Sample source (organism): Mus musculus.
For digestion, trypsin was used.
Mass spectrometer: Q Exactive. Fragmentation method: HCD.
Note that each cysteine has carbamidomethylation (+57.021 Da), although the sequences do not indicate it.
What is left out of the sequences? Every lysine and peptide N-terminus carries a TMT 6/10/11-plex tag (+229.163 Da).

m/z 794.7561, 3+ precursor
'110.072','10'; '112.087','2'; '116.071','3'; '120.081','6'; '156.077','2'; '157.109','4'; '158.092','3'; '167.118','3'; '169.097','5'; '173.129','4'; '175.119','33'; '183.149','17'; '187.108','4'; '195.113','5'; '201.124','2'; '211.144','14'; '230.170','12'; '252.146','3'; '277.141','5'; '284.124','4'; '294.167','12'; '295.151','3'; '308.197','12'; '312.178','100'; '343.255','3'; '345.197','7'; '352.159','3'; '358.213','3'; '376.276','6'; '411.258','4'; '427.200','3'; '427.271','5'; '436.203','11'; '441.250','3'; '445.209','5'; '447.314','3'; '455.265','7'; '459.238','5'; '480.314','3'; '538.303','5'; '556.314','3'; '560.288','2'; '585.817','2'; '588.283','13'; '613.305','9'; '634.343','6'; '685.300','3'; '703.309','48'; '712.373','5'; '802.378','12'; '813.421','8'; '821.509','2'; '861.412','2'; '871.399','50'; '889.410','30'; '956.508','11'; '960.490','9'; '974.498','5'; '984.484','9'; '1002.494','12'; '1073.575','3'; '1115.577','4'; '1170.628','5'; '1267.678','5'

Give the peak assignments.
- y1 +R, 175.119
- y2 +H, 312.178
- y3 +D, 427.200
- y5 +SV, 613.305
- y6 +V, 712.373
- y7 +T, 813.421
- y8 +F, 960.490
- y9 +L, 1073.575
- y10 +P, 1170.628
- y10^2+, 585.817
- y11 +P, 1267.678
- y11^2+, 634.343
- b1 +N(+0.98), 345.197
- b2 +N, 459.238
- b3 +E, 588.283
- b4 +D, 703.309
- b5 +V, 802.378
- b6 +S, 889.410
- b7 +I, 1002.494
- b8 +I, 1115.577
- y1-H2O, 157.109
- y1-NH3, 158.092
- y2-H2O, 294.167
- y2-NH3, 295.151
- b4-H2O, 685.300
- b6-H2O, 871.399
- b7-H2O, 984.484
- a3, 560.288
- a6, 861.412
- a7, 974.498
- PP-CO internal, 167.118
- VS-H2O internal, 169.097
- SI-CO internal, 173.129
- IP-CO internal, 183.149
- VS internal, 187.108
- PP internal, 195.113
- SI internal, 201.124
- IP internal, 211.144
- IPP internal, 308.197
- VDH internal, 352.159
- PLF internal, 358.213
- SIIP internal, 411.258
- PPLF internal, 455.265
- PPLFT internal, 556.314
- imm. H, 110.072
- imm. R-NH3, 112.087
- imm. F, 120.081
- intact tag, 230.170

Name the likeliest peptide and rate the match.
N(+0.98)NEDVSIIPPLFTVSVDHR [0.95]

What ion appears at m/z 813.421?
m/z 813.421 is y7: the last 7 residues (TVSVDHR), charge 1+.

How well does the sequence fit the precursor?
The m/z calculates to 794.7549, so the error is +1.5 ppm.

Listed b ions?
b1, b2, b3, b4, b5, b6, b7 and b8.